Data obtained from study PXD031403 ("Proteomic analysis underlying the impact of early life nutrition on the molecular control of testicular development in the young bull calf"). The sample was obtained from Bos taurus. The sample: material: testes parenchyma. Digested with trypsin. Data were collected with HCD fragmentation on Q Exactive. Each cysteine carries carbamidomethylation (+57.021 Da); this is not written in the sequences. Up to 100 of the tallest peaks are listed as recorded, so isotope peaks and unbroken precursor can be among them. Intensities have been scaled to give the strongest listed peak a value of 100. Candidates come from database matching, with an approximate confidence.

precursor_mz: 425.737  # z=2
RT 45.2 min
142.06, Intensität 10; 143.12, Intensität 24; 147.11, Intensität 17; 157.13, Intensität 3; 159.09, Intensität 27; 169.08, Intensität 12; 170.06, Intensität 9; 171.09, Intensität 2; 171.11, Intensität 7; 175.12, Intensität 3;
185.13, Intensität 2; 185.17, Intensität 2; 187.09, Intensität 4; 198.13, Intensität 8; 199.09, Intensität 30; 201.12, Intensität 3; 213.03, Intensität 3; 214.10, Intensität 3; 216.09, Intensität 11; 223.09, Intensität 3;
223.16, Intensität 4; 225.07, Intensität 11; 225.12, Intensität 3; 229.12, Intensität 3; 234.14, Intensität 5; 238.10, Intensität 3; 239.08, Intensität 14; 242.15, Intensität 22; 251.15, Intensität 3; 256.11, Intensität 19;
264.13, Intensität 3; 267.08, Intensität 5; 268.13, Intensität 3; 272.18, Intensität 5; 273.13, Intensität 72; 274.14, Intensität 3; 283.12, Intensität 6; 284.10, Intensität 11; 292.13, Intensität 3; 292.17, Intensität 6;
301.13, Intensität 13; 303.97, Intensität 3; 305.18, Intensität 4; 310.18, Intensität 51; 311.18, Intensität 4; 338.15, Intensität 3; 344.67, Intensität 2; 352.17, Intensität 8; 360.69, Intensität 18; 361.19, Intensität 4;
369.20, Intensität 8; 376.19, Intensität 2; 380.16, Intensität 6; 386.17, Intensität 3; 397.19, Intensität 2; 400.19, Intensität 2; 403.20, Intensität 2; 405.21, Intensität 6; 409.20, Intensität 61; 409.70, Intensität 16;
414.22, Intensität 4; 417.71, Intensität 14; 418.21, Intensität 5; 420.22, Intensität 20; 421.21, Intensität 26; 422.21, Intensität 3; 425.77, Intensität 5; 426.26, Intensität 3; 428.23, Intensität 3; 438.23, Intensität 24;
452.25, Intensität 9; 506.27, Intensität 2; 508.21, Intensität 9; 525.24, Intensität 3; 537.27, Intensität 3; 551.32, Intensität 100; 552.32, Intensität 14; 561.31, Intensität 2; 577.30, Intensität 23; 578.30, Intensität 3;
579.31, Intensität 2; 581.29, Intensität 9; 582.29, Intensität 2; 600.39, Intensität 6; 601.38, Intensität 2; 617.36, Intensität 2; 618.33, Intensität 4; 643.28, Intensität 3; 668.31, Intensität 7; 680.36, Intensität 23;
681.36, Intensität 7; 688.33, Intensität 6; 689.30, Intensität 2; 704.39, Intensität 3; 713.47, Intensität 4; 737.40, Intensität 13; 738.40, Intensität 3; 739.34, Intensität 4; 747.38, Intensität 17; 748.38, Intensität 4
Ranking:
1) LGEIQYK [firm]
Elemental formula: C39H63N9O12 | Organism: Bos taurus | Precursor neutral mass: 849.459 Da | Residues the ladder does not order: none
Assigned peaks: a2 (143.12) | y1 (147.11) | b2 (171.11) | y2-H2O (292.17) | y2 (310.18) | y2 iso1 (311.18) | y6^2+ (369.20) | IQY internal (405.21) | y3-H2O (420.22) | y3-NH3 (421.21) | y3-NH3 iso1 (422.21) | y3 (438.23) | y4 (551.32) | y4 iso1 (552.32) | y5 (680.36) | y5 iso1 (681.36)